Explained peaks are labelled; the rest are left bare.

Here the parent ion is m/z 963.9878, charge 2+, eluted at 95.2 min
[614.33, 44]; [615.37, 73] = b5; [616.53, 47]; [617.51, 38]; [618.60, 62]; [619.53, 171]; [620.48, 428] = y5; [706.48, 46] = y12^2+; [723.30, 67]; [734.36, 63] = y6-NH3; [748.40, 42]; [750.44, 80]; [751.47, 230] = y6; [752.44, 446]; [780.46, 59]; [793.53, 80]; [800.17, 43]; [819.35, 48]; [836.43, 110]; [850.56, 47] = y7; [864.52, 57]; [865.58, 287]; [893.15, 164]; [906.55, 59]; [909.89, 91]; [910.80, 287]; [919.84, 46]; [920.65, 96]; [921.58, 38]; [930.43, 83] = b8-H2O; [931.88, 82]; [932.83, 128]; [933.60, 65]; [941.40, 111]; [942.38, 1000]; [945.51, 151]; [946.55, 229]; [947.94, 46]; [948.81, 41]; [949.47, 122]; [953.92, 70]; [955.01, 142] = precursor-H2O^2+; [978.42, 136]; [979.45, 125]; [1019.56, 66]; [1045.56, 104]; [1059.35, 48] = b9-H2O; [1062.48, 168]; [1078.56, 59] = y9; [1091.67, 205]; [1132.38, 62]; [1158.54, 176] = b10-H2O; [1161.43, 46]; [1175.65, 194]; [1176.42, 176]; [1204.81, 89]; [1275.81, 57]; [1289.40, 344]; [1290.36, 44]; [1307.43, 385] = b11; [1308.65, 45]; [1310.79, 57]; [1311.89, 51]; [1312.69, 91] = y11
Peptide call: TIDWVSFVEVMPQNQK[Label:13C(6)] (probable, 90%)
Calculated mass: 1925.9653 Da
Precursor error: -2.2 ppm
Protein: ATP synthase peripheral stalk subunit d, mitochondrial (Atp5pd, Q9DCX2)
Residues: 10-25
Organism: Mus musculus

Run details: The sample was sourced from Mus musculus. Proteolysis was carried out with trypsin. MS used: LTQ Orbitrap. The fragment scans are low resolution (about ±0.5 m/z).